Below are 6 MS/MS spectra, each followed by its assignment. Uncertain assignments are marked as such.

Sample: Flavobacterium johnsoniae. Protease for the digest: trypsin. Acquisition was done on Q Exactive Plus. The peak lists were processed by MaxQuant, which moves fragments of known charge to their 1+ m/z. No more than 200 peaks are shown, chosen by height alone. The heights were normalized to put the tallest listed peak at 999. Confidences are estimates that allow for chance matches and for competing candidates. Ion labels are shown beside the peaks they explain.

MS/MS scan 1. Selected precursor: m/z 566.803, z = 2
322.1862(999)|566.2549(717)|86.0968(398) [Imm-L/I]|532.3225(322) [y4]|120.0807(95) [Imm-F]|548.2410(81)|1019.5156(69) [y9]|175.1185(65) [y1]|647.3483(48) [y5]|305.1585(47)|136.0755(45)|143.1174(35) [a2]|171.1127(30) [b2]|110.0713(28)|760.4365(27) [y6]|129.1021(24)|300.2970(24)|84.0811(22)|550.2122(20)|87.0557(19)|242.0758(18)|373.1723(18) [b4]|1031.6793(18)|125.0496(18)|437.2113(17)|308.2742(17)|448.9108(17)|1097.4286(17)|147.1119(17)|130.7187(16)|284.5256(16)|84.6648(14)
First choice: LGSDIDPFLR 99%
Share of listed intensity explained: 33%

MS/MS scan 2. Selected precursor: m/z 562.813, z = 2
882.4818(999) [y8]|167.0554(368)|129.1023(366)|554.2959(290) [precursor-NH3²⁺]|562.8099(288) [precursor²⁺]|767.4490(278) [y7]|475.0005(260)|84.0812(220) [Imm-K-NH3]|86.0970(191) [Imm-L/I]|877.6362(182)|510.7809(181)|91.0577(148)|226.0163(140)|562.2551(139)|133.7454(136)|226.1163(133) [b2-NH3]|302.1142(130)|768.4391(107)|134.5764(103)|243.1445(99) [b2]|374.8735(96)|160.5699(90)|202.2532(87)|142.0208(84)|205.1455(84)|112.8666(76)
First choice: NKDGLTALHR 60%

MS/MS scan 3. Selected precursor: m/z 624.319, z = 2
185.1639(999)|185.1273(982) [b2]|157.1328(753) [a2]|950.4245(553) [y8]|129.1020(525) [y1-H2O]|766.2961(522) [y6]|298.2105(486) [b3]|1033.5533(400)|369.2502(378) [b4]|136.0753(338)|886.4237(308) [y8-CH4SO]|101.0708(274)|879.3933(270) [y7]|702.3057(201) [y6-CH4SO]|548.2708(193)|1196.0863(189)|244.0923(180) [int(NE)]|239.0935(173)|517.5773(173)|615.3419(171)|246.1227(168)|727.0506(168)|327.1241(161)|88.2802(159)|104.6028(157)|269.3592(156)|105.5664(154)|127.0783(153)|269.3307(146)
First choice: ALIAINEM[Oxidation]NDK 90%
Share of listed intensity explained: 54%

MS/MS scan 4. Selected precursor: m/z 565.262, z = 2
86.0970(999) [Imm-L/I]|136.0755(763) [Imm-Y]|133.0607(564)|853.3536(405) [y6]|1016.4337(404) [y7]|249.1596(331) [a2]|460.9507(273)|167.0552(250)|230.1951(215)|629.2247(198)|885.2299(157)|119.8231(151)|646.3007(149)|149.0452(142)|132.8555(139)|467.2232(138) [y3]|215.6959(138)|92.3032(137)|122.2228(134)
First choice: IYEQEYER 90%
Share of listed intensity explained: 53%

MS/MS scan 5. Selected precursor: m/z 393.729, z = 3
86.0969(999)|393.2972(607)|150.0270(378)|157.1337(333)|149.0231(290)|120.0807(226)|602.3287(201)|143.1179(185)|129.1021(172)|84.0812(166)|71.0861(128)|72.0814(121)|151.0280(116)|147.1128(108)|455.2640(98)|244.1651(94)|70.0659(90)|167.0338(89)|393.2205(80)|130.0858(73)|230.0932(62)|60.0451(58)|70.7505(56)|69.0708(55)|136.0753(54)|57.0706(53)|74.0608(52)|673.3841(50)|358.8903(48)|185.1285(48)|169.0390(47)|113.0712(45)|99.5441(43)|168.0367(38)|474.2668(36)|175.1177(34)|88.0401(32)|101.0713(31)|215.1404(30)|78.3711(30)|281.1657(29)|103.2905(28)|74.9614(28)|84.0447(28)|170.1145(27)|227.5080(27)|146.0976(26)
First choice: no confident match

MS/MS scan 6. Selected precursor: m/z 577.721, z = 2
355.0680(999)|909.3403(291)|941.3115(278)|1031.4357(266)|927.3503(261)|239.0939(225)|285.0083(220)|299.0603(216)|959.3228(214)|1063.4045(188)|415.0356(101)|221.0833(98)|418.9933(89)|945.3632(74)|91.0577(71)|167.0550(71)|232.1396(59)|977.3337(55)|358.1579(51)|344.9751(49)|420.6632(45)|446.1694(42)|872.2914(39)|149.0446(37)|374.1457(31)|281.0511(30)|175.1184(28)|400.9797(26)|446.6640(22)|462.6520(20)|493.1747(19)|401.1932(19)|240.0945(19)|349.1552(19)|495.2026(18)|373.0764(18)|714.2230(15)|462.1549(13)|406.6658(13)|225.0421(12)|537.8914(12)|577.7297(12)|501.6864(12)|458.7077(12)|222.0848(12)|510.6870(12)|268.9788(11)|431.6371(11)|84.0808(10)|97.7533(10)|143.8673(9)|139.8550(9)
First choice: not identified